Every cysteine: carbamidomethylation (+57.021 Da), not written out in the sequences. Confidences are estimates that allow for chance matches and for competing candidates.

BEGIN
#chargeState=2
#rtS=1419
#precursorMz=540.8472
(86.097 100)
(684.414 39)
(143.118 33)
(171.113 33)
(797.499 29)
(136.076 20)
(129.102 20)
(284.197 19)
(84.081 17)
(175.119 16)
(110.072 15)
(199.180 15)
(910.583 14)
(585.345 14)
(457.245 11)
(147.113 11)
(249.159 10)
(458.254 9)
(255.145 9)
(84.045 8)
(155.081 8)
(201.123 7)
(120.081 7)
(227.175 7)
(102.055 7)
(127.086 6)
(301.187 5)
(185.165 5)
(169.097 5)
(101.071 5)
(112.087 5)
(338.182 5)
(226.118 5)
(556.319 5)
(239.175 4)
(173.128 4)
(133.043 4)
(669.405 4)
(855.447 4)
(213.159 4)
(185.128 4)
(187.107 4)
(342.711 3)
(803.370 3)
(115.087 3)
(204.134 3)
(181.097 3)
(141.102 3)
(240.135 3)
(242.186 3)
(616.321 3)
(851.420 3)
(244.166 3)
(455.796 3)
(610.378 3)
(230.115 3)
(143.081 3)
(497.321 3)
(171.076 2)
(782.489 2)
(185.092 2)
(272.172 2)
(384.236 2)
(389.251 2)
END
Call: AVIIVQRPGK (weak, 50%) / AVLIVQRPGK (weak, 50%)
I/L variants: identical fragment masses.
Ion assignments (top candidate): 84.045 [immonium Q-NH3], 84.081 [immonium K-NH3], 86.097 [immonium L/I], 101.071 [immonium Q], 112.087 [immonium R-NH3], 127.086 [int(PG-CO)], 129.102 [y1-H2O], 143.118 [a2], 147.113 [y1], 155.081 [int(PG)], 171.113 [b2], 185.165 [int(VI-CO)], 187.107 [y2-NH3], 199.180 [int(II-CO)], 204.134 [y2], 213.159 [int(VI)], 227.175 [int(II)], 284.197 [b3], 301.187 [y3], 342.711 [y6++], 384.236 [int(VQR)], 455.796 [y8++], 497.321 [int(IVQR)], 585.345 [y5], 684.414 [y6], 797.499 [y7], 910.583 [y8]

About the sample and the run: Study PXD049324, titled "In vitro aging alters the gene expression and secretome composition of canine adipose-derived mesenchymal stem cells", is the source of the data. Sample origin: Canis lupus familiaris. The sample: strain: adipose-derived mesenchymal stem cells; material: secretome (conditioned culture medium); health: healthy donor; medium: serum-free DMEM low glucose, 48 h; extract: TCA/deoxycholate protein precipitation, trypsin digest. enzyme=trypsin. Source instrument: Q Exactive Plus.